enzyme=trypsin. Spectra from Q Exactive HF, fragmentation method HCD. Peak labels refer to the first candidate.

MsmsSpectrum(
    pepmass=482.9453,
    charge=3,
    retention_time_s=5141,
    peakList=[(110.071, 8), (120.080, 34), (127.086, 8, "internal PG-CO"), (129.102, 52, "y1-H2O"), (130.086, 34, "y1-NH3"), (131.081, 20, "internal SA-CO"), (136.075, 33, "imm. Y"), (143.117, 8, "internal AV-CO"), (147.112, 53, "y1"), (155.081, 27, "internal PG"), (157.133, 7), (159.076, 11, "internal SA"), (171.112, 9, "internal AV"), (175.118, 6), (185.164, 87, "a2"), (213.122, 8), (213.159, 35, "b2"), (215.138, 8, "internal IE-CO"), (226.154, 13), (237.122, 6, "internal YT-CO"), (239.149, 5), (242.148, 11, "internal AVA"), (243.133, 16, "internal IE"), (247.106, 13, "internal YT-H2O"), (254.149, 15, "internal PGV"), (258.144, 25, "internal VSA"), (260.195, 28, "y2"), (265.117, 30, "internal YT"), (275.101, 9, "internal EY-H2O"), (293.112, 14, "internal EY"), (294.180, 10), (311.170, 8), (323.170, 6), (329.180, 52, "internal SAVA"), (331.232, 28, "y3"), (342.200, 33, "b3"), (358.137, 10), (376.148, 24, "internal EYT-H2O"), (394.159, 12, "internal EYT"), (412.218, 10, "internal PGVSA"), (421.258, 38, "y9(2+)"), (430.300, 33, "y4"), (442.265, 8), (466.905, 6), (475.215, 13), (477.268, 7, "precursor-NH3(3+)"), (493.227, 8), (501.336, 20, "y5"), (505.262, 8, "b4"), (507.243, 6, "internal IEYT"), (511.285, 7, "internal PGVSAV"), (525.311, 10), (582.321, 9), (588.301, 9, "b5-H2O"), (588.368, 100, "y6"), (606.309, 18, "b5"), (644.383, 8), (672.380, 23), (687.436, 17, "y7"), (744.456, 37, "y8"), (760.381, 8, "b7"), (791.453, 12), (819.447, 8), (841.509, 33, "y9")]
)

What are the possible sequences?
1. VIEYTPGVSAVAIK, probability 0.99

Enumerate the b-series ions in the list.
b2, b3, b4, b5 and b7.

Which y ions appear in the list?
y1, y2, y3, y4, y5, y6, y7, y8 and y9.

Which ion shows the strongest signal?
m/z 588.368: y6, the last 6 residues (SAVAIK), charge 1+.